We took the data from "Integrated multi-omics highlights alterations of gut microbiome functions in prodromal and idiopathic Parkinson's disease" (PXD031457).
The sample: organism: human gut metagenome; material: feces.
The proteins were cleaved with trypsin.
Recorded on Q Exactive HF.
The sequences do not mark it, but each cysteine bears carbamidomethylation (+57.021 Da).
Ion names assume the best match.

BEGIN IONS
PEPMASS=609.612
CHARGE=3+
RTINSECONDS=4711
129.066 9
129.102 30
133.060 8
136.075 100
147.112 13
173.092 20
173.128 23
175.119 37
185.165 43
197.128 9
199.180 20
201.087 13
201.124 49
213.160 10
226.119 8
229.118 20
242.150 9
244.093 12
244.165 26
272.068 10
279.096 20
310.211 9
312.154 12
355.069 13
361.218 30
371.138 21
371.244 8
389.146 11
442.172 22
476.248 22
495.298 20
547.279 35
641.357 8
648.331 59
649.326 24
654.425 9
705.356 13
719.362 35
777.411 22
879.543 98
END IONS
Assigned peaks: 175.119 (y1 +R); 361.218 (y3 +SV); 476.248 (y4 +D); 547.279 (y5 +A); 648.331 (y6 +T); 719.362 (y7 +A); 389.146 (b3 +ECV); 272.068 (b2-H2O); 371.138 (b3-H2O); 442.172 (b4-H2O); 136.075 (imm. Y)
Peptide call: ECVAEIYDQATADSVR, 0.90
Modifications: only the fixed ones
Chemical formula: C75H119N21O30S
Calculated monoisotopic mass: 1825.8152 Da
Matched intensity: 40%
Cleavages seen: 7 of 15
Residues whose order the peaks leave open: E1-V3, A4-Q9, S14-V15